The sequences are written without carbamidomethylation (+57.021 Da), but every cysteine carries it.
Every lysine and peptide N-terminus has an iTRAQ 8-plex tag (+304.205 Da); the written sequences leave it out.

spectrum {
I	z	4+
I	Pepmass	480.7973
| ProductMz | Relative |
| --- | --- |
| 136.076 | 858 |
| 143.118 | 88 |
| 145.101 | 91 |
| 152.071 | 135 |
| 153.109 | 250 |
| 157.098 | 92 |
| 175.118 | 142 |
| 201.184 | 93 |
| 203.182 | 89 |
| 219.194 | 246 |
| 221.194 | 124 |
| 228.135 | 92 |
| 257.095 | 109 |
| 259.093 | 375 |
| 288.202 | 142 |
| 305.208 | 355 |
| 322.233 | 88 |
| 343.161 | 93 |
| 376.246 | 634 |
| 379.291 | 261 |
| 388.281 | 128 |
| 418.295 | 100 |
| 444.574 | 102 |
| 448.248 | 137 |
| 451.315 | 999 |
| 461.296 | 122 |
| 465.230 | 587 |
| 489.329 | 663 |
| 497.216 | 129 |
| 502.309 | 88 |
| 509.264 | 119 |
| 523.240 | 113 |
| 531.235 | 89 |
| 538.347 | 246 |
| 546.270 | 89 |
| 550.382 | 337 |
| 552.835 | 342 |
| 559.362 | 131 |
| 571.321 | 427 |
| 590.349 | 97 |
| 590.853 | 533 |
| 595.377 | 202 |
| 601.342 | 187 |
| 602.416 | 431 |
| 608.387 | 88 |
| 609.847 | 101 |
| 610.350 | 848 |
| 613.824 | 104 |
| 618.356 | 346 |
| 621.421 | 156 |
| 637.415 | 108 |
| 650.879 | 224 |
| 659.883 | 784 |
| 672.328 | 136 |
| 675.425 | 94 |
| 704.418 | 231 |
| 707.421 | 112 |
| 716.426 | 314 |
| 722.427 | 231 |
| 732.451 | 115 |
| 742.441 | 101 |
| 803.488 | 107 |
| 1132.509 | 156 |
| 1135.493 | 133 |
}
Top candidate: AILVDTKGPEIR [99%]
Modified residues: only the fixed ones; Intensity explained: 36%; Bonds covered: 9 of 11; Measured neutral mass: 1919.160 Da
Assigned peaks:
| m/z | ion |
|---|---|
| 175.118 | y1 |
| 288.202 | y2 |
| 571.321 | y5 |
| 502.309 | y6^2 |
| 552.835 | y7^2 |
| 610.350 | y8^2 |
| 659.883 | y9^2 |
| 716.426 | y10^2 |
| 376.246 | b1 |
| 489.329 | b2 |
| 602.416 | b3 |
| 675.425 | b7^2 |
| 601.342 | y8-18^2 |
| 650.879 | y9-18^2 |
| 707.421 | y10-18^2 |

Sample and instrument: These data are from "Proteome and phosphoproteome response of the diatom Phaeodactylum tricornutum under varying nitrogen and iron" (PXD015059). Sample species: Phaeodactylum tricornutum. The sample: material: cells. The protease used was trypsin. Instrument = LTQ Orbitrap Velos.